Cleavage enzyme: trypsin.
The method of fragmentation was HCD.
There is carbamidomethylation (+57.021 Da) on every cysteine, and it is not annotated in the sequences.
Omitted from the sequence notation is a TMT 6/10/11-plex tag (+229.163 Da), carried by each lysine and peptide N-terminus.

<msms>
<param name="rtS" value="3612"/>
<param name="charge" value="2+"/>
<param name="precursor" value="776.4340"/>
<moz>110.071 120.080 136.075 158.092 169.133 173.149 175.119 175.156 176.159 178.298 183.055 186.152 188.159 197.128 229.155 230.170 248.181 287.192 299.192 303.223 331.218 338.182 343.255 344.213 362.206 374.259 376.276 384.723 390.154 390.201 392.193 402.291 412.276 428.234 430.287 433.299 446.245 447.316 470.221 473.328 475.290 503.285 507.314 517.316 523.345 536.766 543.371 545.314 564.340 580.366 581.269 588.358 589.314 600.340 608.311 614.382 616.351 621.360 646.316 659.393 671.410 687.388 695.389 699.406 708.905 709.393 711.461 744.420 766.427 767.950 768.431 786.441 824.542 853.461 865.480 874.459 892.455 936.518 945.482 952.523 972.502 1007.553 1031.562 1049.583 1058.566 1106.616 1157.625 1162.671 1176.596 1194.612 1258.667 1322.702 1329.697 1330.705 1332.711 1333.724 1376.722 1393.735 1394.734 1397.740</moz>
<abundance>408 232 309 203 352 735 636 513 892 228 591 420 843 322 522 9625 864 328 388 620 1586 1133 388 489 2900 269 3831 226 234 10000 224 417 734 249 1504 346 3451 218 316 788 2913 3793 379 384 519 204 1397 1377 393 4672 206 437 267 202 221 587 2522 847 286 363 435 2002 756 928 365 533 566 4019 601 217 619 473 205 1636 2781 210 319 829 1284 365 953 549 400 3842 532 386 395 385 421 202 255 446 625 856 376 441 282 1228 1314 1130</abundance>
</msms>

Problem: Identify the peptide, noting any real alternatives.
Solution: {"TDVAAPFGGMK": "99%"}

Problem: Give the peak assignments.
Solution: 376.276 = y1 | 507.314 = y2 | 564.340 = y3 | 621.360 = y4 | 768.431 = y5 | 865.480 = y6 | 936.518 = y7 | 1007.553 = y8 | 1106.616 = y9 | 331.218 = b1 | 446.245 = b2 | 545.314 = b3 | 616.351 = b4 | 687.388 = b5 | 1176.596 = b10 | 428.234 = b2-H2O | 766.427 = b6-H2O | 303.223 = a1 | 517.316 = a3 | 588.358 = a4 | 659.393 = a5 | 120.080 = Imm-F | 230.170 = cleaved tag

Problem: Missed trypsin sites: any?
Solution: None were missed.